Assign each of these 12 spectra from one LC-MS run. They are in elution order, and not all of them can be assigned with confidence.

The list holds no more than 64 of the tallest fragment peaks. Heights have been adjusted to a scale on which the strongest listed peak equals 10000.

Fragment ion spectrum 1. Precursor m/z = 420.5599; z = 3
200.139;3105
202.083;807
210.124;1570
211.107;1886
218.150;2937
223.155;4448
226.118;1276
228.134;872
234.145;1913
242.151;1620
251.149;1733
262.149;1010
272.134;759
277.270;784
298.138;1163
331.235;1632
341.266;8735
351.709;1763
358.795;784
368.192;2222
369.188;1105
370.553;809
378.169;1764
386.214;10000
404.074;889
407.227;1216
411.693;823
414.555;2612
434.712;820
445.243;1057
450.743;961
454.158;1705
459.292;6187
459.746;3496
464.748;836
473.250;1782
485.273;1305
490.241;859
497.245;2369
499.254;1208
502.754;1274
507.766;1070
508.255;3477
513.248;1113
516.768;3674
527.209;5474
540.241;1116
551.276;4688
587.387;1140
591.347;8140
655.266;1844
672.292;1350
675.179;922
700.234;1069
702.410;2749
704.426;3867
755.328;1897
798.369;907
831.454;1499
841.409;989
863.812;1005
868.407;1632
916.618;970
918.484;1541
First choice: QVNSEDKGALAK (99%)
Annotated peaks: a2 at 200.139, b2-H2O at 210.124, b2-NH3 at 211.107, y2 at 218.150, b2 at 228.134, internal GAL at 242.151, y3 at 331.235, y7(2+) at 351.709, y8-H2O(2+) at 407.227, precursor-H2O(3+) at 414.555, y9-H2O(2+) at 450.743, y5 at 459.292, y9(2+) at 459.746, y10-H2O(2+) at 507.766, y10-NH3(2+) at 508.255, b10-NH3(2+) at 513.248, y10(2+) at 516.768, b5-H2O at 540.241, y6 at 587.387, b6-H2O at 655.266, y7 at 702.410, y8 at 831.454, y9 at 918.484

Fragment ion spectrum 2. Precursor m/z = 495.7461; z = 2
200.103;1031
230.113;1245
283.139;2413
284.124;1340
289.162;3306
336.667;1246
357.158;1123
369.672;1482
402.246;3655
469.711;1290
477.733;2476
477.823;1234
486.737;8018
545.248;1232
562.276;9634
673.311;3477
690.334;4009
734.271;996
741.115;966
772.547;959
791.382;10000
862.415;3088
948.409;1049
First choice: QATQC(cam)LNR (99%)
Annotated peaks: b2 at 200.103, internal TQ at 230.113, b3-H2O at 283.139, b3-NH3 at 284.124, y2 at 289.162, y3 at 402.246, precursor-H2O(2+) at 486.737, y4-NH3 at 545.248, y4 at 562.276, y5-NH3 at 673.311, y5 at 690.334, y6 at 791.382, y7 at 862.415

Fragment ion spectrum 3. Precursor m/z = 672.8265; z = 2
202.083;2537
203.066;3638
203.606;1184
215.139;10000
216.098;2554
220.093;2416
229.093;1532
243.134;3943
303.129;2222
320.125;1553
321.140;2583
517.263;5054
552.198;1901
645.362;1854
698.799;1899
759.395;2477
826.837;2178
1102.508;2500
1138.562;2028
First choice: LENNDNKPVTNS (99%)
Annotated peaks: y2-H2O at 202.083, y2-NH3 at 203.066, a2 at 215.139, internal TN at 216.098, y2 at 220.093, internal NN at 229.093, b2 at 243.134, y3-H2O at 303.129, y3 at 321.140, y5 at 517.263, y6 at 645.362, y7 at 759.395, y10 at 1102.508

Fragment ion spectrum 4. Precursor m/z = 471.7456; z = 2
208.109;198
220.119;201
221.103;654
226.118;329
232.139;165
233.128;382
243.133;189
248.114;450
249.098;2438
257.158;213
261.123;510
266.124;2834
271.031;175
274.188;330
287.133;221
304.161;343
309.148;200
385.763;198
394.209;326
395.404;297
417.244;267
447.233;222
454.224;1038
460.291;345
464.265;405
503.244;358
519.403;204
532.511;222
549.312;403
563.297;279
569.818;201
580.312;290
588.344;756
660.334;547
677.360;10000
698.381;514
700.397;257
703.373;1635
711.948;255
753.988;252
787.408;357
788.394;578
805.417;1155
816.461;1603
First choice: HQPYLER (99%)
Annotated peaks: internal QP at 226.118, internal PY-CO at 233.128, internal LE at 243.133, b2-H2O at 248.114, b2-NH3 at 249.098, internal PY at 261.123, b2 at 266.124, y2-NH3 at 287.133, y2 at 304.161, y6-H2O(2+) at 394.209, y3 at 417.244, y4 at 580.312, y5-NH3 at 660.334, y5 at 677.360, y6-H2O at 787.408, y6-NH3 at 788.394, y6 at 805.417

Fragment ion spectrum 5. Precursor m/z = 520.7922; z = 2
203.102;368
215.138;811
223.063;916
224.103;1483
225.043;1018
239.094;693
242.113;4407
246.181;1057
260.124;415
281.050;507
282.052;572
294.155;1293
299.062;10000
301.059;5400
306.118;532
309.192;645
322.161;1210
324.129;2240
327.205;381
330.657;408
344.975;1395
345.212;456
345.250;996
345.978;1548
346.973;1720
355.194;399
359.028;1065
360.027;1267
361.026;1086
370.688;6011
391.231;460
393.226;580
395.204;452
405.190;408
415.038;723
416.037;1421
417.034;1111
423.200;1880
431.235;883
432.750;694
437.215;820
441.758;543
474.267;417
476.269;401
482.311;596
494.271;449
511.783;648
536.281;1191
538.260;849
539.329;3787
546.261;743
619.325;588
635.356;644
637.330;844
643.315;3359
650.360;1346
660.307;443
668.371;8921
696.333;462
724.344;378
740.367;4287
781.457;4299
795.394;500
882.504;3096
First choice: GTTIEGHVVK (99%)
Annotated peaks: b3-H2O at 242.113, y2 at 246.181, b3 at 260.124, internal GHV at 294.155, internal EGH-H2O at 306.118, internal EGH at 324.129, y3 at 345.250, b4-H2O at 355.194, y7(2+) at 391.231, internal GHVV at 393.226, internal EGHV at 423.200, y8-H2O(2+) at 432.750, internal IEGH at 437.215, y8(2+) at 441.758, y4 at 482.311, precursor-H2O(2+) at 511.783, y5 at 539.329, y6-H2O at 650.360, y6 at 668.371, b7 at 696.333, y7 at 781.457, b8 at 795.394, y8 at 882.504

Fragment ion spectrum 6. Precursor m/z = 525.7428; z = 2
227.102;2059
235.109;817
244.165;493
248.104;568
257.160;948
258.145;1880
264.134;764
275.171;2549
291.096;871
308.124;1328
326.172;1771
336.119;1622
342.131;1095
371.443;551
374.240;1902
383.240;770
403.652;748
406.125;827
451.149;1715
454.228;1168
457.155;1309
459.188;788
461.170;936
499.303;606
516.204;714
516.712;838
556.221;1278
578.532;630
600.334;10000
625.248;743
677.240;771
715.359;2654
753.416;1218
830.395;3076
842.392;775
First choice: (cam)-YDDPEVQK (90%)
Annotated peaks: internal PE at 227.102, y2-H2O at 257.160, y2-NH3 at 258.145, y2 at 275.171, a2 at 308.124, internal PEV at 326.172, b2 at 336.119, internal DPE at 342.131, y3 at 374.240, b3 at 451.149, internal PEVQ at 454.228, internal DDPE at 457.155, y5 at 600.334, b5 at 677.240, y6 at 715.359, y7 at 830.395

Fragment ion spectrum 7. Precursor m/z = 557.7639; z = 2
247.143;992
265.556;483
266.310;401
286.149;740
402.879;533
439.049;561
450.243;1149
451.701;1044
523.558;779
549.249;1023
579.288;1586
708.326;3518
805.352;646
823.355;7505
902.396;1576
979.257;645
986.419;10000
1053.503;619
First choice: KYDEEFQR (99%)
Annotated peaks: y2-NH3 at 286.149, y3 at 450.243, precursor-NH3(2+) at 549.249, y4 at 579.288, y5 at 708.326, y6-H2O at 805.352, y6 at 823.355, y7 at 986.419

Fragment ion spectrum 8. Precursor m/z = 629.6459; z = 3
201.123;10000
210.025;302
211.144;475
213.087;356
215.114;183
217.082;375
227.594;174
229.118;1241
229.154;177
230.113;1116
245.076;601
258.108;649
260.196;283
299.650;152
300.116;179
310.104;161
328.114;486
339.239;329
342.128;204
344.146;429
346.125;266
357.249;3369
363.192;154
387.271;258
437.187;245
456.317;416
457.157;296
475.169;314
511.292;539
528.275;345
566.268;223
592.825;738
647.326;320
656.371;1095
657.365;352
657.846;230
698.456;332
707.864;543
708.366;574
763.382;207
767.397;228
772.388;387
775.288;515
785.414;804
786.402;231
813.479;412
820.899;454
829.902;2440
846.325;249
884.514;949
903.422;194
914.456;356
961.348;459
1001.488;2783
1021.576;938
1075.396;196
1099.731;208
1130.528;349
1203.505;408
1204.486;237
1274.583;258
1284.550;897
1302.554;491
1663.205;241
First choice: DIDETEYHADGGKVPIK (99%)
Annotated peaks: a2 at 201.123, internal PI at 211.144, internal DE-CO at 217.082, b2 at 229.118, internal DE at 245.076, y2 at 260.196, internal DET-H2O at 328.114, y3-H2O at 339.239, b3 at 344.146, internal DET at 346.125, y3 at 357.249, y4 at 456.317, internal DETE at 475.169, y10(2+) at 511.292, y11(2+) at 592.825, y7 at 698.456, y13(2+) at 707.864, y13(2+) iso1 at 708.366, y14-H2O(2+) at 763.382, y14(2+) at 772.388, y8 at 813.479, y15-H2O(2+) at 820.899, y15(2+) at 829.902, y9 at 884.514, y10 at 1021.576

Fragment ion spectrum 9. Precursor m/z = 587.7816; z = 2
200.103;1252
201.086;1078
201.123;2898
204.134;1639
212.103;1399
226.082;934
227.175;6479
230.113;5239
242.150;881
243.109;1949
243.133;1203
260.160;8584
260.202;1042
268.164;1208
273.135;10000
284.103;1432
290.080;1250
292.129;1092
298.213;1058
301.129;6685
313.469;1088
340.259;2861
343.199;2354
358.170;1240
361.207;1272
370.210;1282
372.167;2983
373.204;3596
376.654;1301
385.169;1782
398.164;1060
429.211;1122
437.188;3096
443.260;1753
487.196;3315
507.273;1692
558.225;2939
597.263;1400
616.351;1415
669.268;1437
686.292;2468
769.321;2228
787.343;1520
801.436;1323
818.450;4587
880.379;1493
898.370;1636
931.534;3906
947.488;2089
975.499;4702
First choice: NWADAQTQIQ (99%)
Annotated peaks: y2-H2O at 242.150, y2-NH3 at 243.133, y2 at 260.160, a2 at 273.135, b2-NH3 at 284.103, b2 at 301.129, internal TQI at 343.199, internal QTQ at 358.170, y3-H2O at 370.210, b3 at 372.167, internal AQTQ at 429.211, b4 at 487.196, b5 at 558.225, b6-NH3 at 669.268, b6 at 686.292, b7-H2O at 769.321, b7 at 787.343, b8-NH3 at 898.370

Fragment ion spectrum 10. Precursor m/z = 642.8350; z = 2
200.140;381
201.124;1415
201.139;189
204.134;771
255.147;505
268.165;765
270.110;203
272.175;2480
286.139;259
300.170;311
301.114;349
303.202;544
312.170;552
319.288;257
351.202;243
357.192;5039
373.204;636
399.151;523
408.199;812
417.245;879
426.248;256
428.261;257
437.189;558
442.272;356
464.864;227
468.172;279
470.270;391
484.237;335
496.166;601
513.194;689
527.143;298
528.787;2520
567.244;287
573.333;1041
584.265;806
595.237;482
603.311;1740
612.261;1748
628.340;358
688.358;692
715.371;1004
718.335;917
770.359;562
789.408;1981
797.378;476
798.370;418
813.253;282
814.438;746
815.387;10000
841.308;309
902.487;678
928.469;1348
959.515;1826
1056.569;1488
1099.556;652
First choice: unidentified

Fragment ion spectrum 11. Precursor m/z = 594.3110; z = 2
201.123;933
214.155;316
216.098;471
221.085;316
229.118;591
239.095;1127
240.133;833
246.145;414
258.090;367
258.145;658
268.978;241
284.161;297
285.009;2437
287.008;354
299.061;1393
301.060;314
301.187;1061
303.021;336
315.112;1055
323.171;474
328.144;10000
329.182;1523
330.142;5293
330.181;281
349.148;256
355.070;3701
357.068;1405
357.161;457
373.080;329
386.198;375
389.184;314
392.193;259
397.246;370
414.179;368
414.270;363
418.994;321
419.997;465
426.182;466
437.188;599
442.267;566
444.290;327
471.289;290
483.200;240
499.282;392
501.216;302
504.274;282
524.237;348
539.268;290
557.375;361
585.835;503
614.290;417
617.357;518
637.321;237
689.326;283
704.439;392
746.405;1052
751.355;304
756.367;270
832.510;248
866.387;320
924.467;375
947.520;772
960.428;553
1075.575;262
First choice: ISGAIGPC(cam)VSLN (90%)
Annotated peaks: b2 at 201.123, y2-NH3 at 229.118, b3-H2O at 240.133, y2 at 246.145, b3 at 258.145, a4 at 301.187, b4 at 329.182, a5 at 414.270, b5 at 442.267, a6 at 471.289, b6 at 499.282, y6 at 689.326, b8 at 756.367, b10-H2O at 924.467

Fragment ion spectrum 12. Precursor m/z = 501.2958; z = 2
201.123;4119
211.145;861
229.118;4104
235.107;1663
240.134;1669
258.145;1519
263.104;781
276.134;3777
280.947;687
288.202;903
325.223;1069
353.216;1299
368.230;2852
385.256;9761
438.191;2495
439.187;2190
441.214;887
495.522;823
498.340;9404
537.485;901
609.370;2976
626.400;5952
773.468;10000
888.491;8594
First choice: LDFQLPLR (95%)
Annotated peaks: a2 at 201.123, internal LP at 211.145, b2 at 229.118, internal DF-CO at 235.107, internal DF at 263.104, internal FQ at 276.134, y2 at 288.202, y3-NH3 at 368.230, y3 at 385.256, y4 at 498.340, y5-NH3 at 609.370, y5 at 626.400, y6 at 773.468, y7 at 888.491

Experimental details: The sample comes from Homo sapiens. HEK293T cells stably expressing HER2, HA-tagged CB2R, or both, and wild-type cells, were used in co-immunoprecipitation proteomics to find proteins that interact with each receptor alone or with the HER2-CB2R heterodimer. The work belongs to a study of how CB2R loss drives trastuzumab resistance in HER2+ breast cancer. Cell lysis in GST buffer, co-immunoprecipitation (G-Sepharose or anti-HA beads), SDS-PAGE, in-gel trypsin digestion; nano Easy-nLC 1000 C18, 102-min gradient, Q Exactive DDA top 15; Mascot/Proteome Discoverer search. Recorded for this sample: strain: HEK293T; material: cells; genotype: HER2 and HA-CB2R overexpression. The protease here was trypsin. MS/MS on Q Exactive, fragmentation by HCD.